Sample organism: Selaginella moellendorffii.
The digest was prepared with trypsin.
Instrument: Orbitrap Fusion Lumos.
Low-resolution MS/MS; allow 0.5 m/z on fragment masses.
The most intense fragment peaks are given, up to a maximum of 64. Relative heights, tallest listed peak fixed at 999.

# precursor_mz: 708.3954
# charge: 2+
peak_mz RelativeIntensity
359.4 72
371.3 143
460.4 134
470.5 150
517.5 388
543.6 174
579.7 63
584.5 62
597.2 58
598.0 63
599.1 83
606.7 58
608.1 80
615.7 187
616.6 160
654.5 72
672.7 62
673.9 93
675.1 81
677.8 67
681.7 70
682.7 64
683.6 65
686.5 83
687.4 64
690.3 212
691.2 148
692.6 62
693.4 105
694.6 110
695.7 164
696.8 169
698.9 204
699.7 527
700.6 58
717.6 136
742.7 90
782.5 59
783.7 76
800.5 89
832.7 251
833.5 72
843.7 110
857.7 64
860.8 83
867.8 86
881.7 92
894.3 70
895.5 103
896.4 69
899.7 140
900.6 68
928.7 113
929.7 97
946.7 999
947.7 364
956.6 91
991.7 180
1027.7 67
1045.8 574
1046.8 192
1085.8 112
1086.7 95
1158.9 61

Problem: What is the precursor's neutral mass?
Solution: Neutral mass: 1414.776 Da; formula: (m/z − 1.00728) × 2.

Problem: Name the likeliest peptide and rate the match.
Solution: VSALVNDTVGTLAR (confidence 99%)

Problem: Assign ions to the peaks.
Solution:
946.7	y9
1045.8	y10
699.7	parent-18(2+)
517.5	y5
947.7	y9 M+1
832.7	y8
1046.8	y10 M+1
615.7	y12(2+)
470.5	b5
371.3	b4
899.7	b9
717.6	y7
460.4	y4
928.7	y9-18 or a10
881.7	b9-18
956.6	b10
800.5	b8
359.4	y3
833.5	y8 M+1
681.7	b7-18
900.6	b9 M+1
1027.7	y10-18
584.5	b6
1158.9	y11
782.5	b8-18

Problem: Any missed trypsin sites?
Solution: There are none.